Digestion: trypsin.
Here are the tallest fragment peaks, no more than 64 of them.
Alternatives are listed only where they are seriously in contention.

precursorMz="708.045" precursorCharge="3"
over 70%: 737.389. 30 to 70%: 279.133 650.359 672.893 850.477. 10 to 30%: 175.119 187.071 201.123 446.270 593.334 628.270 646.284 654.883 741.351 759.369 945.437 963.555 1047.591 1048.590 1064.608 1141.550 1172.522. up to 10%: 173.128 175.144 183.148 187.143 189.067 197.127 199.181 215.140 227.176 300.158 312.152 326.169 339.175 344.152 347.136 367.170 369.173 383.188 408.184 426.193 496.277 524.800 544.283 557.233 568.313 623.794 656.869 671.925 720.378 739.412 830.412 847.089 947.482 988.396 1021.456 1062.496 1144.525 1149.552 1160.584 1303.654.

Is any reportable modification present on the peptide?
None to report.

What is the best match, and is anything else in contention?
EGLSGMAIADITLLSGFSALR
Match confidence: 99%
Other contenders: none close

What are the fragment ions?
173.128 int. LS-CO; 175.119 y1; 187.071 b2; 187.143 int. IT-CO; 189.067 int. GM; 197.127 int. IT-H2O; 199.181 int. LL-CO; 201.123 int. LS; 215.140 int. IT; 227.176 int. LL; 300.158 b3; 347.136 int. SGMA; 369.173 b4-H2O; 426.193 b5-H2O; 446.270 y4; 557.233 b6-H2O; 593.334 y5; 628.270 b7-H2O; 646.284 b7; 650.359 y6; 720.378 y7-NH3; 737.389 y7; 741.351 b8-H2O; 759.369 b8; 830.412 b9; 850.477 y8; 945.437 b10; 963.555 y9; 1047.591 y10-NH3; 1064.608 y10; 1141.550 b12-H2O

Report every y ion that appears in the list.
y1, y4, y5, y6, y7, y8, y9 and y10.

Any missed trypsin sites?
The peptide contains none.